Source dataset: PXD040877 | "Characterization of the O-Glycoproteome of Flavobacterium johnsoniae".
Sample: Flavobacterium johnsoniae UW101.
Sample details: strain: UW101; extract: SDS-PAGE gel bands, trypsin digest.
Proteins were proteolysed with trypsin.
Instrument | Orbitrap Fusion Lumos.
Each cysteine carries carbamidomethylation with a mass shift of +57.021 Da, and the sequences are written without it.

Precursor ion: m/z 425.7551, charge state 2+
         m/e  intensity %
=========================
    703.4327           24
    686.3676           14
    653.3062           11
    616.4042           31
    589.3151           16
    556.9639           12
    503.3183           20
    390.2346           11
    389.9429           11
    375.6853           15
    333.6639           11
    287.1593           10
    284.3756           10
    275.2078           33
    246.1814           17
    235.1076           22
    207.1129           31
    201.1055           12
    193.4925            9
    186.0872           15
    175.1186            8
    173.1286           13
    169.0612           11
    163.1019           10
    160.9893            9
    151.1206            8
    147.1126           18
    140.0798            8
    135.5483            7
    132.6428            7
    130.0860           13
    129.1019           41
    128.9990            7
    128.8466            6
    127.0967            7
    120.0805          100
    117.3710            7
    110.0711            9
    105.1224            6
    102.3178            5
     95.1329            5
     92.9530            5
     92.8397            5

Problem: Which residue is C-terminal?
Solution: Lysine [K].

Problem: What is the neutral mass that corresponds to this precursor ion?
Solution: It comes to 849.496 Da, via (m/z − 1.00728) × 2.

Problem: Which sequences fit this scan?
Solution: FSLLDKK (confident)

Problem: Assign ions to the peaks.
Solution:
ion	m/z
y1	147.1126
y2	275.2078
y3	390.2346
y4	503.3183
y5	616.4042
y6	703.4327
b2	235.1076
y1-H2O	129.1019
y1-NH3	130.0860
a2	207.1129
imm(F)	120.0805

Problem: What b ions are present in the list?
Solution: b2.

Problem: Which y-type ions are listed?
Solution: y1, y2, y3, y4, y5 and y6.

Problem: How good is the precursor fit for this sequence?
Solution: The mass error is -0.4 ppm, as the calculated m/z is 425.7553.

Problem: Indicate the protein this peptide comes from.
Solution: dTDP-4-dehydrorhamnose reductase (Fjoh_0332, A5FN47), residues 253 to 259.